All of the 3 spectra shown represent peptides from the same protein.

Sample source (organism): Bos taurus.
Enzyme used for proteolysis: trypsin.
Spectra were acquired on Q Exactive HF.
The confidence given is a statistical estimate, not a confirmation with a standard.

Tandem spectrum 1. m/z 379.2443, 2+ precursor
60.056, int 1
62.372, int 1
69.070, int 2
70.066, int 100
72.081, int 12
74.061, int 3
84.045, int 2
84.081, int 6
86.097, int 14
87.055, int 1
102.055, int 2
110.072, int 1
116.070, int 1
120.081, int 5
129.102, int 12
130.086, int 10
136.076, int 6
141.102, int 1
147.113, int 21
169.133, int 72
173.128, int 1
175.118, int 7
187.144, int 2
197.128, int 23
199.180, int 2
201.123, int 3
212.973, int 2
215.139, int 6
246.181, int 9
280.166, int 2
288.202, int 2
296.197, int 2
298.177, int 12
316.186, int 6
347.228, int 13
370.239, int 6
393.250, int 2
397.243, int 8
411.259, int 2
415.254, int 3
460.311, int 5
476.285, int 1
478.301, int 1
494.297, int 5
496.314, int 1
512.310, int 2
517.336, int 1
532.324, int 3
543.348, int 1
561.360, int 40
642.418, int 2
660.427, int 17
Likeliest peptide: PVTITVK
Estimated probability: 99%
Peak annotations: {"70.066": "immonium P", "72.081": "immonium V", "74.061": "immonium T", "84.081": "immonium K-17", "86.097": "immonium L/I", "129.102": "y1-18", "130.086": "y1-17", "147.113": "y1", "169.133": "a2", "173.128": "int(VT-28)", "187.144": "int(TI-28)", "197.128": "b2", "201.123": "int(VT)", "215.139": "int(TI)", "246.181": "y2", "280.166": "b3-18", "298.177": "b3", "316.186": "int(TIT)", "347.228": "y3", "370.239": "prec-18^2+", "393.250": "b4-18", "411.259": "b4", "415.254": "int(VTIT)", "460.311": "y4", "494.297": "b5-18", "512.310": "b5", "543.348": "y5-18", "561.360": "y5", "642.418": "y6-18", "660.427": "y6"}

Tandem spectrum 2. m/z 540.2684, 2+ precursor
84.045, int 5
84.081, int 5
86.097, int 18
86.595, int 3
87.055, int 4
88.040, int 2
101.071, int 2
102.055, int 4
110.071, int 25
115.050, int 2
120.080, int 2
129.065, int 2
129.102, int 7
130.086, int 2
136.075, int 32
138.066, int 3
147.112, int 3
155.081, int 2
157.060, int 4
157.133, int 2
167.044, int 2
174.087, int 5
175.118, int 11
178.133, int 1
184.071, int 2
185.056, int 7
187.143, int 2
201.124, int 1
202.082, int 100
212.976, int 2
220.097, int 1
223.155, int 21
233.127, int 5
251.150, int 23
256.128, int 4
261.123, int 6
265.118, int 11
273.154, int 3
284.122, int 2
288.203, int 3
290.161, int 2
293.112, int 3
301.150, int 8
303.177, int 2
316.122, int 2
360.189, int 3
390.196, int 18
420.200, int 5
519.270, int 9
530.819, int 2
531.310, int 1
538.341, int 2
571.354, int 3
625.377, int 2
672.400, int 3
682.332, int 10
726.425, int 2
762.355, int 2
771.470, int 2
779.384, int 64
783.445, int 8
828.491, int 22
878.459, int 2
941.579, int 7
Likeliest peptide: SNVPYVMNR
Estimated probability: 99%
Peak annotations: {"87.055": "immonium N", "136.075": "immonium Y", "174.087": "a2", "175.118": "y1", "184.071": "b2-18", "185.056": "b2-17", "202.082": "b2", "233.127": "int(PY-28)", "261.123": "int(PY)", "273.154": "a3", "284.122": "b3-17", "301.150": "b3", "360.189": "int(VPY)", "390.196": "y6^2+", "420.200": "y3", "519.270": "y4", "682.332": "y5", "762.355": "y6-17", "779.384": "y6", "878.459": "y7"}

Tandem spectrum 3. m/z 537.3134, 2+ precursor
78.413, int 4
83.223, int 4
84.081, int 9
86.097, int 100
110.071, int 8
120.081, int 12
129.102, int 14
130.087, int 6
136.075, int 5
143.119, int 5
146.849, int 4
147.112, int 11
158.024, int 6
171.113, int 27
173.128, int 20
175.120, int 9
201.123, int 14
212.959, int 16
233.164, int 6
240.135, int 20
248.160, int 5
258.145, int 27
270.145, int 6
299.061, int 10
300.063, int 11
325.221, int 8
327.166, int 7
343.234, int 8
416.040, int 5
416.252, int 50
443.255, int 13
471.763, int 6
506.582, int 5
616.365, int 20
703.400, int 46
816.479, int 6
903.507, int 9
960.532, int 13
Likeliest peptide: LGSLSSLPATK
Estimated probability: 99%
Peak annotations: {"84.081": "immonium K-17", "86.097": "immonium L/I", "129.102": "y1-18", "130.087": "y1-17", "143.119": "a2", "147.112": "y1", "171.113": "b2", "173.128": "int(SL-28)", "201.123": "int(SL)", "240.135": "b3-18", "248.160": "y2", "258.145": "b3", "270.145": "int(PAT)", "416.252": "y4", "443.255": "y9-18^2+", "471.763": "y10-18^2+", "616.365": "y6", "703.400": "y7", "816.479": "y8", "903.507": "y9", "960.532": "y10"}

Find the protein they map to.
Acetyl-CoA acetyltransferase, mitochondrial (ACAT1, Q29RZ0).

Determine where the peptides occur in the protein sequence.
LGSLSSLPATK (51-61), SNVPYVMNR (152-160), PVTITVK (232-238).

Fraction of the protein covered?
Of 422 residues, they cover 27 (6%).